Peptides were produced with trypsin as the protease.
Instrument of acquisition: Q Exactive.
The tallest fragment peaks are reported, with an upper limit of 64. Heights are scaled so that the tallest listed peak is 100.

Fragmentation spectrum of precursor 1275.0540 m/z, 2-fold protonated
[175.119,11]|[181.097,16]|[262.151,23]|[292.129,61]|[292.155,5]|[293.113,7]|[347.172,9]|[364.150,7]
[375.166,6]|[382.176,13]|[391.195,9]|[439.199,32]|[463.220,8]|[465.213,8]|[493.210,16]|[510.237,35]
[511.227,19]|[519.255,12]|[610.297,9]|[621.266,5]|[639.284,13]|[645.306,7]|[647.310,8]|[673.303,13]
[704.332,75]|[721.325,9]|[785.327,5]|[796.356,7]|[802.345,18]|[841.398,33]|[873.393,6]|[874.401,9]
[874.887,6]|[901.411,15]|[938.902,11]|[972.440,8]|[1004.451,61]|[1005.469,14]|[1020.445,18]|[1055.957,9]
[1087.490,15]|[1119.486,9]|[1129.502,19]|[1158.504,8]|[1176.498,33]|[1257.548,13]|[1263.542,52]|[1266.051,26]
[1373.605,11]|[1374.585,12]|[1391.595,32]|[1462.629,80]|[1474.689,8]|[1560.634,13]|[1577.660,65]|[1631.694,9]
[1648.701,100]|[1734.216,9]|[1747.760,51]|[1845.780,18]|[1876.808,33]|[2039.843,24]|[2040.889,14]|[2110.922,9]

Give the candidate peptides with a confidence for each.
YQFAYEVADAQSGDYHGQQESR
Confidence: very high
Next best: none close

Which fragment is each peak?
1648.701	y15
1462.629	y13
704.332	y6
1577.660	y14
292.129	b2
1004.451	y8
1263.542	y11
1747.760	y16
510.237	b4
841.398	y7
1876.808	y17
1176.498	y10
439.199	b3
1391.595	y12
1266.051	prec-H2O²⁺
2039.843	y18
262.151	y2
1129.502	y20²⁺
802.345	b6
1845.780	b16
1020.445	y18²⁺
493.210	b4-NH3
1087.490	b9
901.411	b7
673.303	b5
1560.634	y14-NH3
382.176	int(FAY)
519.255	y4
1374.585	y12-NH3
938.902	y17²⁺
1373.605	b12
175.119	y1
1119.486	y9
1631.694	y15-NH3
874.401	y16²⁺
1055.957	y19²⁺
2110.922	y19
347.172	int(QFA)
391.195	y3
972.440	b8
463.220	int(AYEV)
647.310	y5
1158.504	b10
293.113	int(YE)
645.306	a5
364.150	int(AYE)
785.327	b6-NH3

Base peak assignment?
m/z 1648.701 corresponds to y15, i.e. the last 15 residues (ADAQSGDYHGQQESR), charge 1+.

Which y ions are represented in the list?
y1, y2, y3, y4, y5, y6, y7, y8, y9, y10, y11, y12, y13, y14, y15, y16, y17, y18, y19 and y20.

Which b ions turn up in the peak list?
b2, b3, b4, b5, b6, b7, b8, b9, b10, b12 and b16.

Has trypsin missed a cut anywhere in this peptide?
No site was missed.